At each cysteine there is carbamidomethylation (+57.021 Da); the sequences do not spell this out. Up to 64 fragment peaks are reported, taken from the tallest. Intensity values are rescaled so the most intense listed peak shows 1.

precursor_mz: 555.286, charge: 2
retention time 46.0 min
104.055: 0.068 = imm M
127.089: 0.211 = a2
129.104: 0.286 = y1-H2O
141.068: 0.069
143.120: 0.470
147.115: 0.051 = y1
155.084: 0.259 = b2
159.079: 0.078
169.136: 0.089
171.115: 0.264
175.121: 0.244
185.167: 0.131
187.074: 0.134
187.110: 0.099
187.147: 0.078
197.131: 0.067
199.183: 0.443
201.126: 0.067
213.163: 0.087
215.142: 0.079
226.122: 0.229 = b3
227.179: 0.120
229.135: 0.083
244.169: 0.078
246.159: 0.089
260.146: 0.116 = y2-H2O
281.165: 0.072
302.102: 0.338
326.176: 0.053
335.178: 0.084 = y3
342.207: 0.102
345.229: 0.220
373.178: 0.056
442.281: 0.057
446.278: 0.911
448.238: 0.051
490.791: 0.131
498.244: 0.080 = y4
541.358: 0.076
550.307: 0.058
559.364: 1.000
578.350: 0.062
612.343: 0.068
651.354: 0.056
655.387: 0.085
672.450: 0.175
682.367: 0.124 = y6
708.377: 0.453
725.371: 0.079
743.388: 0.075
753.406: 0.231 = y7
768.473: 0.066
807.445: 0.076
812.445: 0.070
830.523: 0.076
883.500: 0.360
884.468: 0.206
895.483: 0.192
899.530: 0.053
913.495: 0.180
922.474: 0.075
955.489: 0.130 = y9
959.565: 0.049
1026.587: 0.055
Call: GPAMAALYGMK
How sure: 90%
Theoretical neutral mass: 1108.5409 Da
Looks chimeric with: ADDVGTLFDR (2+, m/z 554.77): 175.121 is y1, 187.074 is b2, 302.102 is b3, 550.307 is y4, 651.354 is y5, 708.377 is y6, 807.445 is y7, 922.474 is y8

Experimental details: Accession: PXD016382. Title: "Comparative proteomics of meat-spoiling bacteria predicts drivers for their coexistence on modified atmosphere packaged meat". Sample conditions: material: bacterial cells; medium: meat simulation medium; time: exponential growth phase. Protease for the digest: trypsin. Precursors were fragmented using HCD; instrument: Q Exactive HF-X.